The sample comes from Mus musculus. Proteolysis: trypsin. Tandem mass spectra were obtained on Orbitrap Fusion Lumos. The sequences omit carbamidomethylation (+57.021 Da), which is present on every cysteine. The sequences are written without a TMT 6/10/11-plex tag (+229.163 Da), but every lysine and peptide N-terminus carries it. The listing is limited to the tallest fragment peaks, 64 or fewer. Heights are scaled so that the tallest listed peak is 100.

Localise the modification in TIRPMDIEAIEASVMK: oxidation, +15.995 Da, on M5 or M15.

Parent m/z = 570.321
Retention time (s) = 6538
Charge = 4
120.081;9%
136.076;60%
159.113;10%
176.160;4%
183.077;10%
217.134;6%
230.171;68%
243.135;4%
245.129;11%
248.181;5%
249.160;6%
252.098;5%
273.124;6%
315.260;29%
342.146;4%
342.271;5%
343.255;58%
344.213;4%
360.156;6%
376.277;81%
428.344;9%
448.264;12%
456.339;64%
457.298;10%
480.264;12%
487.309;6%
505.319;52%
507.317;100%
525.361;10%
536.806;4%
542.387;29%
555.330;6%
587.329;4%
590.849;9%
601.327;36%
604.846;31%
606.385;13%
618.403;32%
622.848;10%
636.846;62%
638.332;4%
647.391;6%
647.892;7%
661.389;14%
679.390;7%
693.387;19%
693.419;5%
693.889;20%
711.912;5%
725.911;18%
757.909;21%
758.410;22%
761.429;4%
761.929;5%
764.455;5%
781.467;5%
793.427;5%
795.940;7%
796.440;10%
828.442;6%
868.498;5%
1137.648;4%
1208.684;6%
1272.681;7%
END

Modification at M5 explains y2 at 507.317, b8++ at 601.327 and b9++ at 636.846; modification at M15 does not. Modification site M5, peptide TIRPM[Oxidation]DIEAIEASVMK.

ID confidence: firm
Annotation:
376.277 → y1 +K
507.317 → y2 +M
606.385 → y3 +V
693.419 → y4 +S
764.455 → y5 +A
480.264 → b6++
536.806 → b7++ +I
601.327 → b8++ +E
1272.681 → b9 +A
636.846 → b9++
693.387 → b10++ +I
757.909 → b11++ +E
793.427 → b12++ +A
1137.648 → b8-CH4SO
1208.684 → b9-CH4SO
230.171 → cleaved tag
693.889 → b10++ M+1
758.410 → b11++ M+1